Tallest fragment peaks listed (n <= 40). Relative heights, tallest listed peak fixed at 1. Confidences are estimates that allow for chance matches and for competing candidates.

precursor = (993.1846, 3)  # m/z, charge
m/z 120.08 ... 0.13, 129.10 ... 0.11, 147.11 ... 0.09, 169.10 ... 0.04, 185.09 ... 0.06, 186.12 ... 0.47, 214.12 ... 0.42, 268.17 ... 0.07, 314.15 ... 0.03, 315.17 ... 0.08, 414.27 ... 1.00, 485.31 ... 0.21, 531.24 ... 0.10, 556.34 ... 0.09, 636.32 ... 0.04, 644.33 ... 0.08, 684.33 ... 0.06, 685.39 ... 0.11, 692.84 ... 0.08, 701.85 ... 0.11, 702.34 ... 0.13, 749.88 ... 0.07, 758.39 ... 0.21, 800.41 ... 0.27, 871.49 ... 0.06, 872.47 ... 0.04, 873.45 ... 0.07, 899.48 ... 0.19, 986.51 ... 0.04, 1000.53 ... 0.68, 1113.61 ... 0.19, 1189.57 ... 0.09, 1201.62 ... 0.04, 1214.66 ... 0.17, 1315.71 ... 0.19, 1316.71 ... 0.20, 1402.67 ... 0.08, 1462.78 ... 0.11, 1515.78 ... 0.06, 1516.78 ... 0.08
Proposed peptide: NVTTDIKVDTNSNLFTTITVDEAAPGLK
ID confidence: 0.99
Mods: none
Precursor error: +0.9 ppm
Matched intensity: 94%
Cleavages seen: 20 of 27
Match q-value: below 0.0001
Source protein: Voltage-dependent anion-selective channel protein (LOC101264394, A0A3Q7FLI5)
Residues: 64-91
Species: Solanum lycopersicum
Neutral mass: 2976.532 Da
Order not shown by the fragments: N1-V2, T4-D5, K7-V8, T10-N11, S12-N13, P25-L27
Peak labels:
m/z 120.08 ... 0.13 imm(F), 129.10 ... 0.11 y1-18, 147.11 ... 0.09 y1, 169.10 ... 0.04 internal AP, 185.09 ... 0.06 unassigned, 186.12 ... 0.47 a2, 214.12 ... 0.42 b2, 268.17 ... 0.07 internal PGL, 314.15 ... 0.03 unassigned, 315.17 ... 0.08 b3, 414.27 ... 1.00 y4, 485.31 ... 0.21 y5, 531.24 ... 0.10 b5, 556.34 ... 0.09 y6, 636.32 ... 0.04 unassigned, 644.33 ... 0.08 b6, 684.33 ... 0.06 unassigned, 685.39 ... 0.11 y7, 692.84 ... 0.08 b13-18^2, 701.85 ... 0.11 b13^2, 702.34 ... 0.13 b13^2+i, 749.88 ... 0.07 b14-17^2, 758.39 ... 0.21 b14^2, 800.41 ... 0.27 y8, 871.49 ... 0.06 b8, 872.47 ... 0.04 unassigned, 873.45 ... 0.07 unassigned, 899.48 ... 0.19 y9, 986.51 ... 0.04 b9, 1000.53 ... 0.68 y10, 1113.61 ... 0.19 y11, 1189.57 ... 0.09 unassigned, 1201.62 ... 0.04 b11, 1214.66 ... 0.17 y12, 1315.71 ... 0.19 y13, 1316.71 ... 0.20 y13+i, 1402.67 ... 0.08 b13, 1462.78 ... 0.11 y14, 1515.78 ... 0.06 b14, 1516.78 ... 0.08 b14+i

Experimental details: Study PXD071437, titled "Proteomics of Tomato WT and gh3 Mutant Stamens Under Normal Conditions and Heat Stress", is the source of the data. Sample origin: Solanum lycopersicum. Conditions of this sample: strain: Micro-Tom; material: stamens from 10 mm floral buds. The proteins were cleaved with trypsin. Source instrument: Q Exactive.